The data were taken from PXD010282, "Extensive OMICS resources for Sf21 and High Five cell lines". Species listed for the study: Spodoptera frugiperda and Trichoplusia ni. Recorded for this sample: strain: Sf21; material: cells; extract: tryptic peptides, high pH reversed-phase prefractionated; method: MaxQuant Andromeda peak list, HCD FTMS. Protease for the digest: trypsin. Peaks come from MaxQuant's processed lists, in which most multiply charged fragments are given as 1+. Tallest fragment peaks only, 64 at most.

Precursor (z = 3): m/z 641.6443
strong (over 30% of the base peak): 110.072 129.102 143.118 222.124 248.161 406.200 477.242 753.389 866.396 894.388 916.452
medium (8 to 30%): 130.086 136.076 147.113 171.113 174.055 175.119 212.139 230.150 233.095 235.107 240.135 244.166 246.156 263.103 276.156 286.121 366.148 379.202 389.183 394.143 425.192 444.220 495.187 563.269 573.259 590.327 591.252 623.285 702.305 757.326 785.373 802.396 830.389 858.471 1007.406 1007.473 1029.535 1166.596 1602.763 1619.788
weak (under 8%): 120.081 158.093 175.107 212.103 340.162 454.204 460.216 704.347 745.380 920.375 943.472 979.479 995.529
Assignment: (+27.99)-M(+15.99)KPNQNHIYYIAGSSR
Assignment confidence: strong
Chemical formula: C83H127N25O26S | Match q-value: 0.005 | Observed mass: 1921.911 Da
Interpreted peaks:
ion	m/z
y8	916.452
H immonium	110.072
b7	894.388
y7	753.389
b15-NH3 2+	866.396
y5	477.242
y4	406.200
y6	590.327
b7-CH4SO	830.389
y14	1619.788
y9	1029.535
Y immonium	136.076
b2-CH4SO	240.135
y1	175.119
y14-NH3	1602.763
b2-H2O	286.121
b6	757.326
y10	1166.596
b8	1007.473
int PN	212.103
int PNQNHI	704.347
a8	979.479
y5-NH3	460.216
int PNQN	454.204
y1-NH3	158.093
b8-CH4SO	943.472
int PNQ	340.162